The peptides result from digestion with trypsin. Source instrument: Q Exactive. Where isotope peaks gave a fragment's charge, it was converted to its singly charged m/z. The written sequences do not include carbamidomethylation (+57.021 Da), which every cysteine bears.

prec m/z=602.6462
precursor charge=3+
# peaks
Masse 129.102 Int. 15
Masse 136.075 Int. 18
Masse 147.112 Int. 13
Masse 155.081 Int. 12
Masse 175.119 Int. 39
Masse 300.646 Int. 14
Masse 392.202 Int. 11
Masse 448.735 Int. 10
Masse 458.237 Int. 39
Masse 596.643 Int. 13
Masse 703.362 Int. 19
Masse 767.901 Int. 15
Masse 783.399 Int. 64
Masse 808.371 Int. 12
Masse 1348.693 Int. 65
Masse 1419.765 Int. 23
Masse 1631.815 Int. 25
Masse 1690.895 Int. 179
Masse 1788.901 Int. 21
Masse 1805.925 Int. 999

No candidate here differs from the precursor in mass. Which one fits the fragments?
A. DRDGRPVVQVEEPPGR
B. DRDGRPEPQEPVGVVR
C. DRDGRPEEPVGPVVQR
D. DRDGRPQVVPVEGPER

Selected: D, DRDGRPQVVPVEGPER.

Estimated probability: 0.99
Annotation: [(175.119, "y1+"), (300.646, "b5++"), (392.202, "y7++"), (458.237, "y4+"), (596.643, "p-H2O+++"), (703.362, "b13++"), (767.901, "y14++"), (783.399, "y7+"), (808.371, "b7-NH3+"), (1348.693, "b12+"), (1419.765, "y13+"), (1631.815, "b15+"), (1690.895, "y15+"), (1805.925, "p+")]